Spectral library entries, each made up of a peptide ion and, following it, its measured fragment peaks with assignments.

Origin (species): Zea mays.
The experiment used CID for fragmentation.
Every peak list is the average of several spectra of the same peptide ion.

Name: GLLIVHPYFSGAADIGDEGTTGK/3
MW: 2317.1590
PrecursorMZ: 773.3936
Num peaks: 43
258.106 3 internal AAD
284.190 8 b3+
397.275 5 b4+
497.227 6
497.336 3
532.248 9 y11++
572.298 3
572.325 4
583.813 9 b11-H2O++
592.285 5 y6+
599.810 9
628.334 11 b12++
633.398 7 b6+
640.283 5
664.356 7
677.322 8
707.311 17 y7+
721.368 16 b14++
735.005 8
747.328 4
764.330 100 y8+
767.719 8 parent-NH3+++
775.351 5
779.411 5
806.433 4
843.878 3
877.419 19 y9+
893.513 6 b8+
961.938 4
992.439 29 y10+
1017.977 7 y20++
1022.485 2
1023.529 5
1040.579 10 b9+
1046.467 10
1063.479 11 y11+
1074.528 5 y21++
1075.014 5 y21++ 13C
1121.558 3
1191.514 2 y13+
1255.672 6 b12+
1441.730 6 b14+
1442.754 5 b14+ 13C
Confidence: 99%